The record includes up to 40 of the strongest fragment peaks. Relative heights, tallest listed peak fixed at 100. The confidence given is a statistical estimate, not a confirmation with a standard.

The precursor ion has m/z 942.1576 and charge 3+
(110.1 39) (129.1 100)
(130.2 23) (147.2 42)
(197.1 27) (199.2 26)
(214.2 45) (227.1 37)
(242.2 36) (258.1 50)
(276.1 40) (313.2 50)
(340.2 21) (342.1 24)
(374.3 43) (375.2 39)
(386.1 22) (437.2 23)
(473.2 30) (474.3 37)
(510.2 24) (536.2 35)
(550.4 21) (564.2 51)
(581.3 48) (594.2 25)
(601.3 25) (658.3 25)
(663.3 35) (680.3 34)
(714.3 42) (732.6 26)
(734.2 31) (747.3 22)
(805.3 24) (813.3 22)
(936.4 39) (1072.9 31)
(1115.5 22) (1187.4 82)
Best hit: QLAMHVAASKPEFVKPEDVSADVVEK 0.90
Modified residues: none
Monoisotopic mass: 2823.4477 Da
Precursor mass error: +1.2 ppm
Share of listed intensity explained: 65%
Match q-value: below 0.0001
Measured neutral mass: 2823.451 Da
Residues whose order the peaks leave open: Q1-L2, M4-H5, A7-V14, P16-V19, S20-D22
Interpreted peaks: 147.2 y1 | 276.1 y2 | 375.2 y3 | 474.3 y4 | 747.3 y7 | 374.3 y7++ | 1187.4 y11 | 594.2 y11++ | 658.3 y12++ | 1072.9 y20++ | 242.2 b2 | 313.2 b3 | 581.3 b5 | 680.3 b6 | 129.1 y1-H2O | 258.1 y2-H2O | 805.3 b8-NH3 | 510.2 b10-H2O++ | 214.2 a2 | 564.2 b5-NH3 or y15+++ | 936.4 parent-H2O+++ | 110.1 imm. H

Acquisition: The sample was taken from Salmonella phage SPN3US. Conditions of this sample: material: cells; medium: M9CA medium with glucose. Protein digestion was performed with trypsin. Tandem mass spectra were obtained on Orbitrap Fusion Lumos. The fragment scans are low resolution (about ±0.5 m/z).